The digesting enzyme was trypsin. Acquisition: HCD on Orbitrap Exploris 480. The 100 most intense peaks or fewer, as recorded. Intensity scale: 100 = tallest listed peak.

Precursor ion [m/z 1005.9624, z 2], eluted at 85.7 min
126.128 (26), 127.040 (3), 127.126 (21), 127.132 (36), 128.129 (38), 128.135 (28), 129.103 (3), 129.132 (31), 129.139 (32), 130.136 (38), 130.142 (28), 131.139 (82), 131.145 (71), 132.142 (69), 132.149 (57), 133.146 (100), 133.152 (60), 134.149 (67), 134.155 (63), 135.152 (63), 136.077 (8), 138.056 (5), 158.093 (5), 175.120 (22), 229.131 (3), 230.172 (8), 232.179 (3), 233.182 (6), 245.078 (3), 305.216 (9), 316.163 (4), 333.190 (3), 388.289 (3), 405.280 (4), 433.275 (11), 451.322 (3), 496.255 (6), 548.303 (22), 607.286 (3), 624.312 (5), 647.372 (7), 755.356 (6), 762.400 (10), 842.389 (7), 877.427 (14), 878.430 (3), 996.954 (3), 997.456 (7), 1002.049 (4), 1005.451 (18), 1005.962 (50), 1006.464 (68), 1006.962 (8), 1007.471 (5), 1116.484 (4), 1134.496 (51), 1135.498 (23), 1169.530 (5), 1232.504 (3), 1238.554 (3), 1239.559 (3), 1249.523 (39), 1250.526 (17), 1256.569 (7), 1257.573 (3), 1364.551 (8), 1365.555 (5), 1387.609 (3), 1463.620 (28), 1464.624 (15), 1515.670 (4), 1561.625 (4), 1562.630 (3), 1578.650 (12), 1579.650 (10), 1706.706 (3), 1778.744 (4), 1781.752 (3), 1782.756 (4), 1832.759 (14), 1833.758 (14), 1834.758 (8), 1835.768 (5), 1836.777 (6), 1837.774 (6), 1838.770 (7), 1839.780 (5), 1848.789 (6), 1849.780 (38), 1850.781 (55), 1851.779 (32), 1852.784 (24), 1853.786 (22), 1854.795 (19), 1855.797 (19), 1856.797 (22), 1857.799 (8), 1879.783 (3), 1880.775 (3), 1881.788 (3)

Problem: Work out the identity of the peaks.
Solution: 175.120 -> y(1) +R, 333.190 -> y(3) +SA, 496.255 -> y(4) +Y, 624.312 -> y(5) +Q, 755.356 -> y(6) +M, 842.389 -> y(7) +S, 1134.496 -> y(9) +EY, 1249.523 -> y(10) +D, 1364.551 -> y(11) +D, 1463.620 -> y(12) +V, 1578.650 -> y(13) +D, 433.275 -> b(1) +(+304.21)-Q, 548.303 -> b(2) +D, 647.372 -> b(3) +V, 762.400 -> b(4) +D, 877.427 -> b(5) +D, 1169.530 -> b(7) +EY, 1256.569 -> b(8) +S, 1387.609 -> b(9) +M, 1515.670 -> b(10) +Q, 158.093 -> y(1)-NH3, 229.131 -> y(2)-NH3, 316.163 -> y(3)-NH3, 607.286 -> y(5)-NH3, 1116.484 -> y(9)-H2O, 1232.504 -> y(10)-NH3, 1561.625 -> y(13)-NH3, 1238.554 -> b(8)-H2O, 405.280 -> a(1), 996.954 -> precursor-H2O++, 997.456 -> precursor-NH3++, 1005.962 -> precursor++, 245.078 -> int. DE, 136.077 -> immonium Y, 305.216 -> whole tag, 126.128 -> reporter ion, 127.126 -> reporter ion, 127.132 -> reporter ion, 128.129 -> reporter ion, 128.135 -> reporter ion, 129.132 -> reporter ion, 129.139 -> reporter ion, 130.136 -> reporter ion, 130.142 -> reporter ion, 131.139 -> reporter ion, 131.145 -> reporter ion, 132.142 -> reporter ion, 132.149 -> reporter ion, 133.146 -> reporter ion, 133.152 -> reporter ion, 134.149 -> reporter ion, 134.155 -> reporter ion, 135.152 -> reporter ion, 878.430 -> b(5) M+1, 1006.464 -> precursor++ M+1, 1006.962 -> precursor++ M+2, 1007.471 -> precursor++ M+3, 1135.498 -> y(9) M+1, 1239.559 -> b(8)-H2O M+1, 1250.526 -> y(10) M+1, 1257.573 -> b(8) M+1, 1365.555 -> y(11) M+1, 1464.624 -> y(12) M+1, 1562.630 -> y(13)-NH3 M+1, 1579.650 -> y(13) M+1

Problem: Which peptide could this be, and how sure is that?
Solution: {"(+304.21)-QDVDDEYSMQYSAR": "99%"}

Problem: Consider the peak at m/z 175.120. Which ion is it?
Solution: Assignment for m/z 175.120: y(1), i.e. the last residue (R), charge 1+.

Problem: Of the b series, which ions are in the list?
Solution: b1, b2, b3, b4, b5, b7, b8, b9 and b10.